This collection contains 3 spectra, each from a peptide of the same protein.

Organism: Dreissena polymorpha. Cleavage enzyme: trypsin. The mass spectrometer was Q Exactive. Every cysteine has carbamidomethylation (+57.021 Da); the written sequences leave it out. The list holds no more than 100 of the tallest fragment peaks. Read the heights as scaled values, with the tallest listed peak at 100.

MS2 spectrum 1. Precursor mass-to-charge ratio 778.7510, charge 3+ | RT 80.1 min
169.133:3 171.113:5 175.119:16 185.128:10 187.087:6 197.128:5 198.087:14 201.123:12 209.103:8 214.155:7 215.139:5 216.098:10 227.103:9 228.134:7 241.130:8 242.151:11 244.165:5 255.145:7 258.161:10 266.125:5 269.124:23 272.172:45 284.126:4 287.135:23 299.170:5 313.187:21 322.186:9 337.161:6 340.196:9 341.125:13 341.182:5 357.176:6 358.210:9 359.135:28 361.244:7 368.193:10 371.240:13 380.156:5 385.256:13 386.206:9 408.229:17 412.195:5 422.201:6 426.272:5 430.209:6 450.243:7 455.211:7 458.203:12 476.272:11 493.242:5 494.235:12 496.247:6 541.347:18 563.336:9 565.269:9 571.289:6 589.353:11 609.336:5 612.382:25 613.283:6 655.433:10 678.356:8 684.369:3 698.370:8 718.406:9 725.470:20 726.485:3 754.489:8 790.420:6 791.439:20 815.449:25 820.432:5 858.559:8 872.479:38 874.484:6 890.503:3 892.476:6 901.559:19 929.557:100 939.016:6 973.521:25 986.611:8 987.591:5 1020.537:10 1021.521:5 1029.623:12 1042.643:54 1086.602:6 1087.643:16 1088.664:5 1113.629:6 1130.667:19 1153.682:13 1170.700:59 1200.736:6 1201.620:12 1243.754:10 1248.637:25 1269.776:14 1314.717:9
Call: GDWVILAHQLDITGPEIDTIK
Chance of being right: 99%
Not ruled out: none close
Peaks accounted for: y3 (361.244), y4 (476.272), y5 (589.353), y6 (718.406), y7 (815.449), y7^2 (408.229), y8 (872.479), y9 (973.521), y10 (1086.602), y11 (1201.620), y12 (1314.717), y14^2 (790.420), y17^2 (939.016), b3 (359.135), b4 (458.203), b5 (571.289), b6 (684.369), b8 (892.476), b9 (1020.537), b11 (1248.637), b3-18 (341.125), a4 (430.209), GPE internal (284.126), LAH internal (322.186), AHQ internal (337.161), QLD internal (357.176), LAHQ internal (450.243), PEID internal (455.211), HQLD internal (494.235)

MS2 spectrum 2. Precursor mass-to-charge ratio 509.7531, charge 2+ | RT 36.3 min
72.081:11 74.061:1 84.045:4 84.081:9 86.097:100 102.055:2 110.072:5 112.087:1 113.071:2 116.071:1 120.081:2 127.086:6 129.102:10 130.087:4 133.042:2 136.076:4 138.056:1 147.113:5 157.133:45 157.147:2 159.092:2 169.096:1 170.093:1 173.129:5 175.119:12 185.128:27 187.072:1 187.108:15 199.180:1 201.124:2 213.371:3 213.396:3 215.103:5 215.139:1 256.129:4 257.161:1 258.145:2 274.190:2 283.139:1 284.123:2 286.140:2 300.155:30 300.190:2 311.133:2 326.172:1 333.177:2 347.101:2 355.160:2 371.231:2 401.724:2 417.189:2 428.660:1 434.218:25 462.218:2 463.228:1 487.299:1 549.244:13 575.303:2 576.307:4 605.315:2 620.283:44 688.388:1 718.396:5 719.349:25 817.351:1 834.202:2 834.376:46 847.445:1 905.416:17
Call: LADVADCVR
Chance of being right: 99%
Not ruled out: none close
Peaks accounted for: y1 (175.119), y2 (274.190), y3 (434.218), y4 (549.244), y5 (620.283), y6 (719.349), y7 (834.376), y8 (905.416), b2 (185.128), b3 (300.155), y2-17 (257.161), y3-17 (417.189), y7-17 (817.351), a2 (157.133), AD internal (187.072), DV-28 internal (187.108), DV internal (215.103), ADV internal (286.140), ADC internal (347.101), imm. V (72.081), imm. L/I (86.097), imm. R-17 (112.087), imm. C(cam) (133.042)

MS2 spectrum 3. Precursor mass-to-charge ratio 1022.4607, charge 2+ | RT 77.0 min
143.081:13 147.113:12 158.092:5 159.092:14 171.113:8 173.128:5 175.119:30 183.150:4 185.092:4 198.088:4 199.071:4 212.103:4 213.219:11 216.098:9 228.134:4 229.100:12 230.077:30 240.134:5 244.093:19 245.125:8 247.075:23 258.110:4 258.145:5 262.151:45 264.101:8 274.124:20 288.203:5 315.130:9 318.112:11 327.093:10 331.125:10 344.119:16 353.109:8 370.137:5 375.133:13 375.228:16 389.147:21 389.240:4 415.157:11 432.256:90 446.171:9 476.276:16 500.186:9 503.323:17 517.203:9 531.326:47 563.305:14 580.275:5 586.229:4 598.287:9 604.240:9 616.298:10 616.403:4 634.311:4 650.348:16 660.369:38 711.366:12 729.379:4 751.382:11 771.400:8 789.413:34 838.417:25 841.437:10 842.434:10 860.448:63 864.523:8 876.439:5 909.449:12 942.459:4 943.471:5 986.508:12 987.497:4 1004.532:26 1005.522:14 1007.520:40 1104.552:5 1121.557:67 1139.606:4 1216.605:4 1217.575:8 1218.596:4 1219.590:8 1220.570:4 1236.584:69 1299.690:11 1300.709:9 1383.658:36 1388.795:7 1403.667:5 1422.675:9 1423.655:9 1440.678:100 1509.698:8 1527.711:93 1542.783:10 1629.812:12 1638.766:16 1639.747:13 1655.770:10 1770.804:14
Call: AAMDQSGFDNFAEEVGISR
Chance of being right: 99%
Not ruled out: none close
Peaks accounted for: y1 (175.119), y2 (262.151), y4 (432.256), y5 (531.326), y6 (660.369), y7 (789.413), y8 (860.448), y9 (1007.520), y10 (1121.557), y11 (1236.584), y12 (1383.658), y13 (1440.678), y14 (1527.711), y15 (1655.770), y16 (1770.804), b2 (143.081), b3 (274.124), b4 (389.147), b5 (517.203), b6 (604.240), y1-17 (158.092), y2-17 (245.125), y7-18 (771.400), y8-18 (842.434), y13-18 (1422.675), y13-17 (1423.655), y14-18 (1509.698), b5-17 (500.186), b6-18 (586.229), GI internal (171.113), QS-18 internal (198.088), QS internal (216.098), DN internal (230.077), GIS-18 internal (240.134), DQ internal (244.093), MD internal (247.075), GIS internal (258.145), AMD internal (318.112), DQS internal (331.125), MDQ internal (375.133), AMDQ internal (446.171)

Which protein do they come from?
Ankyrin (DPMN_032705, A0A9D4RI74).

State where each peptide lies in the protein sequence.
LADVADCVR (514-522), GDWVILAHQLDITGPEIDTIK (523-543), AAMDQSGFDNFAEEVGISR (607-625).

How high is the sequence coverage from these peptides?
Sequence coverage is 4% (49 of 1336 residues).